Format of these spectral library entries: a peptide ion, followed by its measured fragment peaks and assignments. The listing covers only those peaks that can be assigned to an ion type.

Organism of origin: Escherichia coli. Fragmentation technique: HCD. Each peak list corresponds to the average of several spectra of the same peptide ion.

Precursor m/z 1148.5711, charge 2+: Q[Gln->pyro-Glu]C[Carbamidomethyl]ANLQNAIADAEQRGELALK
129.103 / 23 y1-H2O;
130.086 / 17 y1-NH3;
147.113 / 28 y1;
260.197 / 25 y2;
272.070 / 21 b2;
331.235 / 18 y3;
343.108 / 16 b3;
444.319 / 18 y4;
457.151 / 44 b4;
570.235 / 88 b5;
812.343 / 15 b7;
863.959 / 13 y16 2+;
883.375 / 88 b8;
1114.622 / 43 y10;
1139.561 / 40 precursor-H2O 2+;
1140.061 / 100 precursor-NH3 2+;
1229.646 / 22 y11;
1300.686 / 46 y12;
1413.768 / 18 y13;
1598.861 / 19 y15;
1599.844 / 15 y15 isotope
ID confidence: 99%

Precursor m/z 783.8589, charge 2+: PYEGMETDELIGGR
136.076 / 41 Y immonium;
158.092 / 3 y1-NH3;
171.113 / 4 int. IG;
175.119 / 13 y1;
187.071 / 4 int. EG;
228.135 / 4 int. IGG;
233.128 / 100 a2;
245.077 / 2 int. DE;
261.124 / 46 b2;
265.118 / 7 int. YE-CO;
289.162 / 22 y3;
293.113 / 8 int. YE;
350.135 / 9 int. YEG;
390.167 / 13 b3;
402.245 / 8 y4;
447.190 / 9 b4;
515.330 / 11 y5;
644.372 / 29 y6;
759.402 / 11 y7;
860.449 / 26 y8;
971.483 / 6 y9-H2O;
989.493 / 28 y9;
1120.534 / 11 y10;
1177.554 / 52 y11;
1288.591 / 12 y12-H2O;
1306.594 / 57 y12;
1469.661 / 21 y13
ID confidence: 99%

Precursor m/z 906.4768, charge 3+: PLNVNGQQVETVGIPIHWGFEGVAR
201.124 / 7 int. TV;
229.118 / 6 int. VE;
251.150 / 4 int. IH;
325.188 / 41 b3;
348.204 / 6 int. PIH;
396.262 / 10 a4;
402.247 / 9 y4;
424.257 / 13 b4;
521.273 / 6 b5-NH3;
529.763 / 21 y9 2+;
538.301 / 7 b5;
578.293 / 6 b6-NH3;
591.301 / 8 int. PIHWG;
634.831 / 29 y11 2+;
719.883 / 7 y13 2+;
735.380 / 28 y7;
819.942 / 5 y15 2+;
834.417 / 6 b8-NH3;
851.433 / 8 b8;
884.460 / 8 y16 2+;
921.458 / 34 y8;
933.482 / 6 b9-NH3;
934.000 / 6 y17 2+;
934.492 / 9 y17 2+ isotope;
950.503 / 8 b9;
1058.518 / 21 y9;
1090.562 / 10 y20 2+;
1147.597 / 15 y21 2+;
1162.585 / 6 b11-H2O;
1171.591 / 7 y10;
1254.142 / 8 y23 2+;
1268.657 / 100 y11;
1438.757 / 25 y13;
1537.830 / 7 y14;
1538.813 / 5 y14 isotope;
1638.871 / 7 y15;
1767.915 / 8 y16
ID confidence: 99%

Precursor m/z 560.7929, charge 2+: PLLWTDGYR
86.097 / 100 L/I immonium;
88.040 / 3 D immonium;
112.087 / 3 R-NH3 immonium;
136.076 / 19 Y immonium;
158.092 / 4 y1-NH3;
159.092 / 7 W immonium;
175.119 / 15 y1;
183.149 / 82 a2;
211.144 / 64 b2;
247.108 / 2 y4-NH3 2+;
324.228 / 11 b3;
395.204 / 31 y3;
510.230 / 5 y4;
611.278 / 19 y5;
797.357 / 33 y6;
910.442 / 33 y7;
1023.523 / 8 y8
ID confidence: 99%